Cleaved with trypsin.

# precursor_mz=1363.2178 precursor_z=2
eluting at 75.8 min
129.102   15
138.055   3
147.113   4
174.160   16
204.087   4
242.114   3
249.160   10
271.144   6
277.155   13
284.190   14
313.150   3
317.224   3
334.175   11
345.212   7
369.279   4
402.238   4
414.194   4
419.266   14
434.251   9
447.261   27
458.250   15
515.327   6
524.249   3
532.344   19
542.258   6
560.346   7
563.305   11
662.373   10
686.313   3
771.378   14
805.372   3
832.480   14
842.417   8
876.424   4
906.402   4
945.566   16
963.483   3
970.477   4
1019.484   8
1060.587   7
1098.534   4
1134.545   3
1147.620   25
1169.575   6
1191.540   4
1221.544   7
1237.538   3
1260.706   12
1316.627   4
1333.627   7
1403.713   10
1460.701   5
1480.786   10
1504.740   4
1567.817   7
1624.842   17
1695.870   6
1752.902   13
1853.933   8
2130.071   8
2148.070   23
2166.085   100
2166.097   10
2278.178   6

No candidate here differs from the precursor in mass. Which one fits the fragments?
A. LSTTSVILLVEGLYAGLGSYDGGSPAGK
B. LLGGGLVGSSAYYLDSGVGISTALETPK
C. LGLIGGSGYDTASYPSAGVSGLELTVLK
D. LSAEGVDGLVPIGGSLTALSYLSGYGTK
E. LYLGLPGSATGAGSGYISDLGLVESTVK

Option E, LYLGLPGSATGAGSGYISDLGLVESTVK. A count of matched b and y ions gives 1 for A, 2 for B, 1 for C, 2 for D and 18 for E.

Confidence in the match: 99%
Assigned peaks: 147.113 (y1), 563.305 (y5), 662.373 (y6), 832.480 (y8), 945.566 (y9), 1060.587 (y10), 1147.620 (y11), 1260.706 (y12), 1480.786 (y14), 1567.817 (y15), 1624.842 (y16), 1695.870 (y17), 1752.902 (y18), 1853.933 (y19), 2166.097 (y23), 277.155 (b2), 447.261 (b4), 560.346 (b5), 129.102 (y1-H2O), 2148.070 (y23-H2O), 249.160 (a2), 419.266 (a4), 242.114 (int PGS), 313.150 (int PGSA), 334.175 (int YLG)